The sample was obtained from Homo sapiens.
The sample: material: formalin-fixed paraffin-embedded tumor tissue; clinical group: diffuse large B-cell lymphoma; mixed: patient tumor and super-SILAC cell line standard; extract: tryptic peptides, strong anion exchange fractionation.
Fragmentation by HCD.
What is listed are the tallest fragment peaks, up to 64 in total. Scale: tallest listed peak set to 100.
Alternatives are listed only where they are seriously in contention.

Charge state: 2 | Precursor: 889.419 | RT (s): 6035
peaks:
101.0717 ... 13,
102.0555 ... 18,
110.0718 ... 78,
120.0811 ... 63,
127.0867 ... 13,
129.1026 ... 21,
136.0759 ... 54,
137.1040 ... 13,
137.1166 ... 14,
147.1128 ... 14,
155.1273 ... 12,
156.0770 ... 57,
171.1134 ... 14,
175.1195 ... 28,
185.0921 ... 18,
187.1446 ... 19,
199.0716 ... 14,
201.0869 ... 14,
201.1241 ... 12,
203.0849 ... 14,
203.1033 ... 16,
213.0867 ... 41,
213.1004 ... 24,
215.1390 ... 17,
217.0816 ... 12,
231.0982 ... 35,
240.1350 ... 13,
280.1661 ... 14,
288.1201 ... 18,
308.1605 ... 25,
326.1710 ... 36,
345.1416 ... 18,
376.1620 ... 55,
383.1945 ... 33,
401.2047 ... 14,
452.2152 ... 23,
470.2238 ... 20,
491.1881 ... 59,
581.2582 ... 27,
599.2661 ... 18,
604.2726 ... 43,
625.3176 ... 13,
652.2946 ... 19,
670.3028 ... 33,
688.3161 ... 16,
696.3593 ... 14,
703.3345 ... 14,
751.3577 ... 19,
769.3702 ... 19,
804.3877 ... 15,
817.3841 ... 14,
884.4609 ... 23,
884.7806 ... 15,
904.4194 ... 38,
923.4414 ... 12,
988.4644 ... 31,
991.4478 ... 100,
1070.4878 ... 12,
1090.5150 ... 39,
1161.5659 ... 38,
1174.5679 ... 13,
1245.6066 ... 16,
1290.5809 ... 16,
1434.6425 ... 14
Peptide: ETLGSEAVSSNVIDYGH
Probability: 0.99
Not ruled out: none in contention
Modifications: none
Theoretical neutral mass: 1776.8166 Da
Share of listed intensity explained: 67%
Measured neutral mass: 1776.823 Da
Fragment annotation:
y1: 156.0770
y2: 213.1004
y3: 376.1620
y4: 491.1881
y5: 604.2726
y6: 703.3345
y7: 817.3841
y8: 904.4194
y9: 991.4478
y10: 1090.5150
y11: 1161.5659
y12: 1290.5809
y14: 1434.6425
b2: 231.0982
b4: 401.2047
b7: 688.3161
b12: 1174.5679
b2-H2O: 213.0867
b3-H2O: 326.1710
b4-H2O: 383.1945
b5-H2O: 470.2238
b6-H2O: 599.2661
b7-H2O: 670.3028
b8-H2O: 769.3702
a1: 102.0555
a2: 203.1033
int(LG): 171.1134
int(TL-CO): 187.1446
int(SE-H2O): 199.0716
int(EA): 201.0869
int(TL): 215.1390
int(SE): 217.0816
int(SEA): 288.1201
int(GSEA): 345.1416
imm H: 110.0718
imm Y: 136.0759